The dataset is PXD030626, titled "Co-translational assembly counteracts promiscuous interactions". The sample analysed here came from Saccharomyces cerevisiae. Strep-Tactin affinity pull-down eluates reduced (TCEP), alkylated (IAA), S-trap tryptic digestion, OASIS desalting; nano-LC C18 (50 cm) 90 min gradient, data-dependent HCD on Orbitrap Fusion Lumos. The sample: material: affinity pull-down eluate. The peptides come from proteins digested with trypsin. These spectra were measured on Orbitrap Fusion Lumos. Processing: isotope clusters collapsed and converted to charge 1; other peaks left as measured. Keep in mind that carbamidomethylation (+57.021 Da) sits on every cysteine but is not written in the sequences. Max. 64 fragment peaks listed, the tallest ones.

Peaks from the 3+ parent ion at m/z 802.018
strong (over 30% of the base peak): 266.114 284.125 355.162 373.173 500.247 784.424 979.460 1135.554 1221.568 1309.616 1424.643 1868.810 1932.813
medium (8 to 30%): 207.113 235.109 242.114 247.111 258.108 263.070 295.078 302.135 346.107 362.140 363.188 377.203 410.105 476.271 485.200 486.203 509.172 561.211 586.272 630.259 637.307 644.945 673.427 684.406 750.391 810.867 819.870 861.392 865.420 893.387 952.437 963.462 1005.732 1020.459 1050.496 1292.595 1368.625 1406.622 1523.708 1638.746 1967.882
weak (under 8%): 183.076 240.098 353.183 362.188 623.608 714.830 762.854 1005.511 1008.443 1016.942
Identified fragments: y3 +SEK (363.188), y4 +H (500.247), y5 +H (637.307), y6 +L (750.391), y7 +D (865.420), y8 +N (979.460), y10 +GV (1135.554), y12 +SS (1309.616), y13 +D (1424.643), y14 +V (1523.708), y15 +D (1638.746), y15^2 (819.870), y16^2 +M[Oxidation] (893.387), y17 +M[Oxidation] (1932.813), b3 +[Acetyl]-AST (302.135), b4 +A (373.173), y4-NH3^2 (242.114), y12-NH3 (1292.595), y13-H2O (1406.622), y15-H2O^2 (810.867), y16-CH4SO^2 (861.392), y17-CH4SO (1868.810), y18-CH4SO (1967.882), b2-H2O (183.076), b3-H2O (284.125), b4-H2O (355.162), internal-VM[Oxidation] (247.111), internal-M[Oxidation]D (263.070), internal-M[Oxidation]M[Oxidation] (295.078), internal-M[Oxidation]DV (362.140), internal-M[Oxidation]M[Oxidation]D (410.105), internal-VM[Oxidation]M[Oxidation]D (509.172)
Peptide candidates:
#1 [Acetyl]-ASTAVM[Oxidation]M[Oxidation]DVDSSGVNDLHHSEK 0.99
PTMs: acetylation on the N-terminus, oxidation on M6 and oxidation on M7; Calculated mass: 2403.0319 Da; Protein: 26S proteasome regulatory subunit RPN3 (RPN3, P40016); Protein positions: 2-23; Organism: Saccharomyces cerevisiae